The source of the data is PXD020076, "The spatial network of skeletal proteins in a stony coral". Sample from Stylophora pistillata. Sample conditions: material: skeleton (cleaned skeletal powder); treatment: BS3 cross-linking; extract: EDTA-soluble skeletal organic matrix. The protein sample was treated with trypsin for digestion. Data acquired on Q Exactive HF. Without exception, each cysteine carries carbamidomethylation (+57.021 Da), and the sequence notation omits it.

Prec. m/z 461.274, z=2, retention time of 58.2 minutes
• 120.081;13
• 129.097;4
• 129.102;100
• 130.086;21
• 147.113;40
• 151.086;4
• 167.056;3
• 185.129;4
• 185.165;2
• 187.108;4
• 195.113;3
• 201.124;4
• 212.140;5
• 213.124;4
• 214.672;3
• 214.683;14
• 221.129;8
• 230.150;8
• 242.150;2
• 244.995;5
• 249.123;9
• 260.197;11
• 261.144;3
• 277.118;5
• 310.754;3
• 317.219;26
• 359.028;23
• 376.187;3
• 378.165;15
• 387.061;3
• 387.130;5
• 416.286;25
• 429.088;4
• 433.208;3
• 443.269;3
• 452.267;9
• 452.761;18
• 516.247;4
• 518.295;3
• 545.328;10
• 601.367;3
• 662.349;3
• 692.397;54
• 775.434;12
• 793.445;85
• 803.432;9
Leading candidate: KTFEVGLK - 99%
Molecular formula: C43H72N10O12; Theoretical neutral mass: 920.5331 Da; Explained intensity: 81%; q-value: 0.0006; Protein's organism: Stylophora pistillata
Peak labels:
120.08 immonium F
129.10 y1-H2O
130.09 y1-NH3
147.11 y1
212.14 b2-H2O
213.12 b2-NH3
221.13 int TF-CO
230.15 b2
249.12 int TF
260.20 y2
277.12 int FE
317.22 y3
376.19 int FEV
378.17 int TFE
416.29 y4
433.21 int FEVG
452.27 p-H2O^2
452.76 p-NH3^2
545.33 y5
662.35 b6
692.40 y6
775.43 b7
793.45 y7